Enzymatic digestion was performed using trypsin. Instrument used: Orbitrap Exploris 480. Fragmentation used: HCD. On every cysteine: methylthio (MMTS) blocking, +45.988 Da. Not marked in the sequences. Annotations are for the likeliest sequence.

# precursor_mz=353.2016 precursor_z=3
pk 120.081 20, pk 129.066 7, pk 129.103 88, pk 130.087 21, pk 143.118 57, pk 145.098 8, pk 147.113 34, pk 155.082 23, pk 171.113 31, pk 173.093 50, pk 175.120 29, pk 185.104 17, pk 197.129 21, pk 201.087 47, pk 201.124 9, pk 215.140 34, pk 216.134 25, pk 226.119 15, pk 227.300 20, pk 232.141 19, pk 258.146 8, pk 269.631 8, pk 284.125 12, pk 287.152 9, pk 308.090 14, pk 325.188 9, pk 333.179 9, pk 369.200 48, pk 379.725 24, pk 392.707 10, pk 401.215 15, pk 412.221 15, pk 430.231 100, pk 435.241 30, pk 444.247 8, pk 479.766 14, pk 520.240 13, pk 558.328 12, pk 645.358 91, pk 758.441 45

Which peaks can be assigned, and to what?
m/z 129.10: y1-H2O+
m/z 130.09: y1-NH3+
m/z 143.12: a2+
m/z 147.11: y1+
m/z 155.08: PG internal
m/z 171.11: b2+
m/z 173.09: AE-CO internal
m/z 201.09: AE internal
m/z 201.12: IS internal
m/z 216.13: SK internal
m/z 258.15: y2-H2O+
m/z 284.13: PGE internal
m/z 333.18: y3+
m/z 379.73: y7++
m/z 412.22: y4-H2O+
m/z 430.23: y4+
m/z 435.24: y8-H2O++
m/z 444.25: y8++
m/z 479.77: y9++
m/z 558.33: y5+
m/z 645.36: y6+
m/z 758.44: y7+

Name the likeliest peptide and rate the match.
{"VAEISKPGEK": "99%"}

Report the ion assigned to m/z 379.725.
The annotation at m/z 379.725 is y7++, which stands for the last 7 residues (ISKPGEK), charge 2+.

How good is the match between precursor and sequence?
Referenced to the computed m/z of 353.2011, the error is +1.4 ppm.

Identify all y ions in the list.
y1, y3, y4, y5, y6, y7, y8 and y9.

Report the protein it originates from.
Succinate dehydrogenase [ubiquinone] flavoprotein subunit 1, mitochondrial (SDH1-1, O82663), residues 461 to 470.